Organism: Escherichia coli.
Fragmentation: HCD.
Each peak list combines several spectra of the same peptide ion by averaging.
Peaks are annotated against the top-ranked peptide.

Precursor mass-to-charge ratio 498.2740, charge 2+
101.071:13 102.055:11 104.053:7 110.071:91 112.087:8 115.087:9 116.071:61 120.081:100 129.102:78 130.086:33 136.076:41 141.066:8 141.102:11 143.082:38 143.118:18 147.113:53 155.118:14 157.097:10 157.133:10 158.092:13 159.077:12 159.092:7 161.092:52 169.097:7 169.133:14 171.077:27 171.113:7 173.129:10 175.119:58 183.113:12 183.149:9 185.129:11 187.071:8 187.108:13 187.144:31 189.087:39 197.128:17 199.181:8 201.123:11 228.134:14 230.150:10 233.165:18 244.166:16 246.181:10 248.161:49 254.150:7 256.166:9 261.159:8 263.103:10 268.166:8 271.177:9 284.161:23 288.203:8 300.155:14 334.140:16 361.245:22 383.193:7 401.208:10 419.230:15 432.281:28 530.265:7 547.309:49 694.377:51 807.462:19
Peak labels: 147.113 -> y1, 248.161 -> y2, 361.245 -> y3, 432.281 -> y4, 547.309 -> y5, 694.377 -> y6, 807.462 -> y7, 189.087 -> b2, 129.102 -> y1-H2O, 130.086 -> y1-NH3, 230.150 -> y2-H2O, 171.077 -> b2-H2O, 284.161 -> b3-H2O, 161.092 -> a2, 300.155 -> int(N[Deamidated]AL), 334.140 -> int(FN[Deamidated]A), 401.208 -> int(N[Deamidated]ALT), 120.081 -> imm. F
Plausible peptides:
- STLFN[Deamidated]ALTK 0.99
Formula: C45H74N10O15; Share of listed intensity explained: 48%; Cleavages seen: 7 of 8; Order not shown by the fragments: S1-T2